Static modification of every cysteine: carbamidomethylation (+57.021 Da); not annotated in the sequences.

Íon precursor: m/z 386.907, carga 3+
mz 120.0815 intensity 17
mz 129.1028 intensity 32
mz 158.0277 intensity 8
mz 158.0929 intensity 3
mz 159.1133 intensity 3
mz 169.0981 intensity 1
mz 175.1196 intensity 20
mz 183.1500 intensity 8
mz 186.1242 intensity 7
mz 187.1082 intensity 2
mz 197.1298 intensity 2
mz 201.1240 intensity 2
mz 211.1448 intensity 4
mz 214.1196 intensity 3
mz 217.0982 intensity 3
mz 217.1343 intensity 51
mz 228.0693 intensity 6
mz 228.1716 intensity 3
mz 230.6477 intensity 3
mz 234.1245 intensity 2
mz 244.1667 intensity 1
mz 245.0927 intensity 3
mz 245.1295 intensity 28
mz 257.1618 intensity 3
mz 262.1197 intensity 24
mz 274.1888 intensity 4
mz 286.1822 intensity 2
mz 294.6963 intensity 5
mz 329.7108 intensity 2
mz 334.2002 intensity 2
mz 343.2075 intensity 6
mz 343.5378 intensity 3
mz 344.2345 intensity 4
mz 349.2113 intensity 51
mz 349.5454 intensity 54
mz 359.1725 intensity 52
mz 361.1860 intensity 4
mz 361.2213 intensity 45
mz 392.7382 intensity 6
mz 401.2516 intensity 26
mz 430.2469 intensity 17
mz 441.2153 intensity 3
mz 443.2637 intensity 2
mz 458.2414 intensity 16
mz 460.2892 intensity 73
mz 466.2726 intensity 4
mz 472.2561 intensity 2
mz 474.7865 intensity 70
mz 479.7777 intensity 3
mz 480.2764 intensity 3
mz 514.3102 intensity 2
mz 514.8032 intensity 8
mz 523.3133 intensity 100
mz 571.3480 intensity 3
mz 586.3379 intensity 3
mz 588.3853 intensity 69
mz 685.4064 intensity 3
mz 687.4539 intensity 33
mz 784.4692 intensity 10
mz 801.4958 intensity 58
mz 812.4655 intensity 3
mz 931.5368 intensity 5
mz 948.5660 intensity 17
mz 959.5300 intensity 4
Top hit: LPFNVKVSVR
How sure: 99%
Modified residues: none | Elemental formula: C54H91N15O13 | Calculated mass: 1157.6921 Da | Share of listed intensity explained: 90% | Bonds covered: 9 of 9 | From protein: Protein THEMIS (THEMIS, Q8N1K5) | Residues: 455-464
Annotated peaks: 120.0815 is imm(F), 158.0929 is y1-NH3, 159.1133 is VS-CO internal, 169.0981 is VS-H2O internal, 175.1196 is y1, 183.1500 is a2, 186.1242 is NV-CO internal, 187.1082 is VS internal, 211.1448 is b2, 214.1196 is NV internal, 217.1343 is PF-CO internal, 228.1716 is VK internal, 230.6477 is y4++, 234.1245 is FN-CO internal, 245.1295 is PF internal, 257.1618 is y2-NH3, 262.1197 is FN internal, 274.1888 is y2, 286.1822 is y5-NH3++, 294.6963 is y5++, 343.2075 is y3-H2O, 344.2345 is y6++, 349.2113 is y9+++, 349.5454 is y9+++ 13C, 359.1725 is PFN internal, 361.1860 is FNV internal, 361.2213 is y3, 392.7382 is y7-NH3++, 401.2516 is y7++, 443.2637 is b8++, 458.2414 is PFNV internal, 460.2892 is y4, 466.2726 is y8-NH3++, 472.2561 is b4, 474.7865 is y8++, 514.3102 is y9-H2O++, 514.8032 is y9-NH3++, 523.3133 is y9++, 586.3379 is PFNVK internal, 588.3853 is y5, 685.4064 is PFNVKV internal, 687.4539 is y6, 784.4692 is y7-NH3, 801.4958 is y7, 931.5368 is y8-NH3, 948.5660 is y8

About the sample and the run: The biological material was derived from Homo sapiens. The proteins had been digested by trypsin. The fragments were produced by HCD.